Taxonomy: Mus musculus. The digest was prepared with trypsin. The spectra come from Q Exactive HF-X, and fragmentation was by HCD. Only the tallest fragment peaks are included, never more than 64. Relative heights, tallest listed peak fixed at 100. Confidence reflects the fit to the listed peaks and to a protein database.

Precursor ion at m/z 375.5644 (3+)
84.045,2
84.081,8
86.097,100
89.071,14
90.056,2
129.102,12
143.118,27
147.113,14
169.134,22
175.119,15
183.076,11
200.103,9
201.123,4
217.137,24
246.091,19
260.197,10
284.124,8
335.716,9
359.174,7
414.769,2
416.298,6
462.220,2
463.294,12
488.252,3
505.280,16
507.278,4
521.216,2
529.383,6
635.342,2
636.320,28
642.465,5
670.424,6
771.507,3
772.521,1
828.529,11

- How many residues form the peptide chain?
  Number of residues: 10.

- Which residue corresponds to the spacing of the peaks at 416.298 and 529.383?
  Spacing 113.085 -> leucine or isoleucine (L/I), residue mass 113.084.

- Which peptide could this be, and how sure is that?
  1) AQPGELILKR (firm, 99%)

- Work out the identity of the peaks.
  86.097 Imm-L/I | 175.119 y1 | 463.294 y8++ | 183.076 b2-NH3 | 828.529 y7 | 200.103 b2 | 84.081 Imm-K-NH3 | 284.124 PGE internal | 416.298 y3 | 529.383 y4 | 642.465 y5 | 771.507 y6 | 414.769 y7++ | 84.045 Imm-E-H2O

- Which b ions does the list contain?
  b2.

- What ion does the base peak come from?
  You are looking at Imm-L/I at m/z 86.097, which corresponds to the immonium ion of leucine or isoleucine.

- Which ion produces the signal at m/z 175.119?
  The m/z 175.119 peak is y1, meaning the last residue (R), charge 1+.